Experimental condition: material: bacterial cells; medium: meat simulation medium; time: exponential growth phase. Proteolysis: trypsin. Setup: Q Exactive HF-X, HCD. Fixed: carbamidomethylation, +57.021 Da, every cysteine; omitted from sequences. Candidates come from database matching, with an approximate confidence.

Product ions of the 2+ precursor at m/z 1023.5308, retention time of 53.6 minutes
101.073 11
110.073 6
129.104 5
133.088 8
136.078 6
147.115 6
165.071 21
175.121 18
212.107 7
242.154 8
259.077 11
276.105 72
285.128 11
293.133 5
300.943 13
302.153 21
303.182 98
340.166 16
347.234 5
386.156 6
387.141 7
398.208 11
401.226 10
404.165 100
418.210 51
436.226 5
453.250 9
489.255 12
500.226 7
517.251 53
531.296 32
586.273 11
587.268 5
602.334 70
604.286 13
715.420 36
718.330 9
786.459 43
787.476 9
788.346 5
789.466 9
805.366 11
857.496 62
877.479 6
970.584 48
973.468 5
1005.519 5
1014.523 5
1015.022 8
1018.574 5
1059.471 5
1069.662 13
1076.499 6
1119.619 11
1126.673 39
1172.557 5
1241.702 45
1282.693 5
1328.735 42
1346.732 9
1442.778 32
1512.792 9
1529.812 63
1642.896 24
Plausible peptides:
1. M[+15.9949]QQLSNSN[+0.9840]GVIAALAIDQR, confident
Monoisotopic mass: 2045.0212 Da
Mass error: +12.6 ppm
Share of listed intensity explained: 82%
Bond coverage: 16 of 18
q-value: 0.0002
From protein: Tagatose 1,6-diphosphate aldolase (lacD, A0AAW9JLI2)
Taxon: Carnobacterium maltaromaticum
Observed mass: 2045.047 Da
What each peak is: y1 +R 175.121; y2 +Q 303.182; y3 +D 418.210; y4 +I 531.296; y5 +A 602.334; y6 +L 715.420; y7 +A 786.459; y8 +A 857.496; y9 +I 970.584; y11 +GV 1126.673; y12 +N[+0.9840] 1241.702; y13 +S 1328.735; y14 +N 1442.778; y15 +S 1529.812; y16 +L 1642.896; b2 +M[+15.9949]Q 276.105; b3 +Q 404.165; b4 +L 517.251; b5 +S 604.286; b6 +N 718.330; b7 +S 805.366; y15-NH3 1512.792; b2-CH4SO 212.107; b2-NH3 259.077; b3-CH4SO 340.166; b3-H2O 386.156; b3-NH3 387.141; b4-CH4SO 453.250; b4-NH3 500.226; b5-H2O 586.273; a4 489.255; parent-H2O(2+) 1014.523; parent-NH3(2+) 1015.022; internal QL 242.154; immonium Q 101.073